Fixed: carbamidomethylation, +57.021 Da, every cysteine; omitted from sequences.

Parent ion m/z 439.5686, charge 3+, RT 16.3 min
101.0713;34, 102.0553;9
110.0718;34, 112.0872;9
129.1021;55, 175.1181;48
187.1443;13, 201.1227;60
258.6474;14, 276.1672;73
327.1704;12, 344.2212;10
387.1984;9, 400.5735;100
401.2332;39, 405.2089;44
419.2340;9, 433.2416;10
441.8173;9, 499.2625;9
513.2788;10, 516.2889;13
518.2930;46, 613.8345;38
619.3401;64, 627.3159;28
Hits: {"DLRNQATIETR": "99%"}
Calculated monoisotopic mass: 1315.6844 Da | Mass error: -0.3 ppm | Bond coverage: 7 of 10 | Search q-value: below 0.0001 | Source protein: Parvulin-like PPIase (CCNA_01759, A0A0H3C8Y4) | Protein positions: 439-449
Interpreted peaks:
101.0713  Q immonium
102.0553  E immonium
112.0872  R-NH3 immonium
175.1181  y1
201.1227  a2
276.1672  y2
387.1984  y3-H2O
405.2089  y3
499.2625  b4
518.2930  y4
619.3401  y5
627.3159  b5

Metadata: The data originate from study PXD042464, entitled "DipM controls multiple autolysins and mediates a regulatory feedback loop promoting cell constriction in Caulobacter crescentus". Species: Caulobacter vibrioides. Conditions of this sample: strain: NA1000 derivative; material: cells; extract: anti-FLAG co-immunoprecipitation after formaldehyde crosslinking. Digestion was done with trypsin. Spectra were recorded on Q Exactive Plus using HCD fragmentation.